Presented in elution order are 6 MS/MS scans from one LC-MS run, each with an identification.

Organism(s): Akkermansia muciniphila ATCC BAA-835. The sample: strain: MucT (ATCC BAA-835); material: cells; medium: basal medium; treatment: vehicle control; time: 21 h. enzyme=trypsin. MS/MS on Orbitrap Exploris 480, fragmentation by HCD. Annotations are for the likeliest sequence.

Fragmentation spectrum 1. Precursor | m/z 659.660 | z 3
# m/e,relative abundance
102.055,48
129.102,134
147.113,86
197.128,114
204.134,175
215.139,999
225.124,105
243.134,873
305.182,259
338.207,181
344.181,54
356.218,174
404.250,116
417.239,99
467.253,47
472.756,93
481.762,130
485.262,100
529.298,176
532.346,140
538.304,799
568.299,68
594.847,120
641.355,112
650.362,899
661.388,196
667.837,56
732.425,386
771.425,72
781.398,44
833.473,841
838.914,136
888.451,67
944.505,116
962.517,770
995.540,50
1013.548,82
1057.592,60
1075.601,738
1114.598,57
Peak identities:
| m/z | ion |
|---|---|
| 102.055 | imm E |
| 129.102 | y1-18 |
| 147.113 | y1 |
| 667.837 | y12^2 |
| 781.398 | y14^2 |
| 838.914 | y15^2 |
| 888.451 | y16^2 |
Proposed sequence: NSVDNLLNSTNRSEASQK
Reliability: 90%
Also possible: none found
Probable second peptide in the scan: EILETAEKVTGK (2+), giving y2 204.134, b2 243.134, y3 305.182, b3 356.218, y4 404.250, b4 485.262, y5 532.346, y6 661.388, y7 732.425, y8 833.473, y9 962.517, b9 1013.548, y10 1075.601, b10 1114.598

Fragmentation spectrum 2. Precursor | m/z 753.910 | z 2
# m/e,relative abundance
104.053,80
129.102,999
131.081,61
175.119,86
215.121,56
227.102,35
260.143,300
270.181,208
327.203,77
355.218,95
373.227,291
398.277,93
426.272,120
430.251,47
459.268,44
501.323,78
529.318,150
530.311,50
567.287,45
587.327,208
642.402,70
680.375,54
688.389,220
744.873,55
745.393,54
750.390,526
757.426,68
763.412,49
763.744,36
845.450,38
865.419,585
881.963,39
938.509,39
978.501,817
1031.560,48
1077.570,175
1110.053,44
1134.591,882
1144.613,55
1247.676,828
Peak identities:
| m/z | ion |
|---|---|
| 104.053 | imm M |
| 175.119 | y1 |
| 260.143 | b2 |
| 270.181 | int LGV |
| 355.218 | b3-18 |
| 373.227 | b3 |
| 398.277 | int KLGV |
| 430.251 | b4 |
| 459.268 | y4 |
| 501.323 | a5 |
| 529.318 | b5 |
| 530.311 | y5 |
| 587.327 | y6 |
| 642.402 | b6 |
| 688.389 | y13^2 |
| 745.393 | prec-17^2 |
| 750.390 | y7 |
| 757.426 | b7 |
| 865.419 | y8 |
| 978.501 | y9 |
| 1077.570 | y10 |
| 1134.591 | y11 |
| 1247.676 | y12 |
Proposed sequence: MKLGVIDYGAGNLR
Reliability: 99%
Also possible: none found

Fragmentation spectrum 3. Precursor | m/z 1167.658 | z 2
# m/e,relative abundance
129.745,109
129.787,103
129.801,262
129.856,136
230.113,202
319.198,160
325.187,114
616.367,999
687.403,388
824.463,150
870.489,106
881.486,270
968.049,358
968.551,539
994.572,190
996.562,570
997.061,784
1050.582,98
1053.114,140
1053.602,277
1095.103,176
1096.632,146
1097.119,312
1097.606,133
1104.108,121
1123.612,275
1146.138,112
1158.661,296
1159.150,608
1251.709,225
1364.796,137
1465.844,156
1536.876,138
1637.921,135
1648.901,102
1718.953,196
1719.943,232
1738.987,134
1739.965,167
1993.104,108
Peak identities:
| m/z | ion |
|---|---|
| 230.113 | b3 |
| 319.198 | y3 |
| 325.187 | b4-18 |
| 616.367 | y6 |
| 687.403 | y7 |
| 824.463 | y8 |
| 881.486 | y9 |
| 968.049 | y19^2 |
| 968.551 | y19^2 13C |
| 994.572 | y10 |
| 996.562 | y20^2 |
| 997.061 | y20^2 13C |
| 1050.582 | b22-17^2 |
| 1053.114 | y21^2 |
| 1096.632 | y22^2 |
| 1123.612 | y11 |
| 1158.661 | prec-18^2 |
| 1159.150 | prec-17^2 |
| 1251.709 | y12 |
| 1364.796 | y13 |
| 1465.844 | y14 |
| 1536.876 | y15 |
| 1637.921 | y16 |
| 1718.953 | b18 |
| 1719.943 | b18 13C |
| 1738.987 | y17 |
Proposed sequence: AASIGPVTTATLKELGHAPSITAK
Reliability: 99%
Also possible: none found

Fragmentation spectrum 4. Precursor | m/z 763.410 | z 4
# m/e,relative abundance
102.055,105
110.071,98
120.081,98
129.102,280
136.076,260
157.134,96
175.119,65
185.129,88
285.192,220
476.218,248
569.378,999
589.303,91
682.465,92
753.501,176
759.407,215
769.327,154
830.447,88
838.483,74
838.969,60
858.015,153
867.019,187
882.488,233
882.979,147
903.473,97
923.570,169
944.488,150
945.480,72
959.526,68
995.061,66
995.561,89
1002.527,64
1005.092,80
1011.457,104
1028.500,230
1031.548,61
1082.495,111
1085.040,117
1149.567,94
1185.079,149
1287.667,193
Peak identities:
| m/z | ion |
|---|---|
| 102.055 | imm E |
| 157.134 | int AL-28 |
| 175.119 | y1 |
| 185.129 | int AL |
| 285.192 | y5^2 |
| 569.378 | y5 |
| 682.465 | y6 |
| 753.501 | y7 |
| 882.488 | y16^2 |
| 903.473 | b9 |
| 1002.527 | b10 |
| 1028.500 | b20^2 |
| 1085.040 | b21^2 |
| 1149.567 | b22^2 |
| 1185.079 | b23^2 |
| 1287.667 | b13 |
Proposed sequence: IKETGSALCVGLDPRPGMDDLEAIPALLR
Reliability: 90%
Also possible: none found
Probable second peptide in the scan: TGIEAGRPVSKLILPVTLYVNAGILPECK (4+), giving y4 476.218, y5 589.303, y7 759.407, y8 830.447, y9 944.488

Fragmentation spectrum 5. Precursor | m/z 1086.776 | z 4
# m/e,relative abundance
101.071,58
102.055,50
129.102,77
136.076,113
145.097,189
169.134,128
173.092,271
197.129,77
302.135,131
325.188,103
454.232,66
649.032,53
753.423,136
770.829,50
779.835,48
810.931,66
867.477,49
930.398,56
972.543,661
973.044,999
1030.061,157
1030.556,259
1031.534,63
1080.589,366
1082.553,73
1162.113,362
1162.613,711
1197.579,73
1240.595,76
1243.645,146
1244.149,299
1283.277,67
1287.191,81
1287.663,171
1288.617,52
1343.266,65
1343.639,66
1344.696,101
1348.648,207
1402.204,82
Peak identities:
| m/z | ion |
|---|---|
| 101.071 | imm Q |
| 102.055 | imm E |
| 136.076 | imm Y |
| 145.097 | a2 |
| 173.092 | b2 |
| 302.135 | b3 |
| 325.188 | int PVQ |
| 454.232 | int EPVQ |
| 753.423 | y13^2 |
| 810.931 | y14^2 |
| 867.477 | y15^2 |
| 972.543 | y17^2 |
| 973.044 | y17^2 13C |
| 1030.061 | y18^2 |
| 1030.556 | y18^2 13C |
| 1080.589 | y19^2 |
| 1162.113 | y20^2 |
| 1162.613 | y20^2 13C |
| 1243.645 | y21^2 |
| 1244.149 | y21^2 13C |
Proposed sequence: TAEPVQEASKEENEDNSYYTDPLIDAAMEIFRARIISQ
Reliability: 90%
Also possible: none found

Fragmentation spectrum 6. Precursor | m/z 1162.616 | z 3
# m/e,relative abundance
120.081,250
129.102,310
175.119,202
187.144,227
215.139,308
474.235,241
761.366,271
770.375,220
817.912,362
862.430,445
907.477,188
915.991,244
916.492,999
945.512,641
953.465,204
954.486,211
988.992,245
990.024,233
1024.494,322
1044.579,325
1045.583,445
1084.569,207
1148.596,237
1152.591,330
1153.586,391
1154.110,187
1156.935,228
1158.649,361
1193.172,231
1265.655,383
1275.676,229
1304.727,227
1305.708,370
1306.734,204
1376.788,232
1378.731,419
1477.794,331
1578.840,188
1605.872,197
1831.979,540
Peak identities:
| m/z | ion |
|---|---|
| 120.081 | imm F |
| 129.102 | y1-18 |
| 187.144 | a2 |
| 215.139 | b2 |
| 761.366 | b13-18^2 |
| 770.375 | b13^2 |
| 817.912 | b14-18^2 |
| 862.430 | b15^2 |
| 953.465 | y8 |
| 954.486 | b17^2 |
| 988.992 | b18-18^2 |
| 1024.494 | y9 |
| 1156.935 | prec-17^3 |
| 1158.649 | b21-18^2 |
| 1265.655 | y11 |
| 1378.731 | y12 |
| 1578.840 | y14 |
Proposed sequence: TIVDNDDYKNLFTIALASIIIQASNMFRNGK
Reliability: 90%
Also possible: none found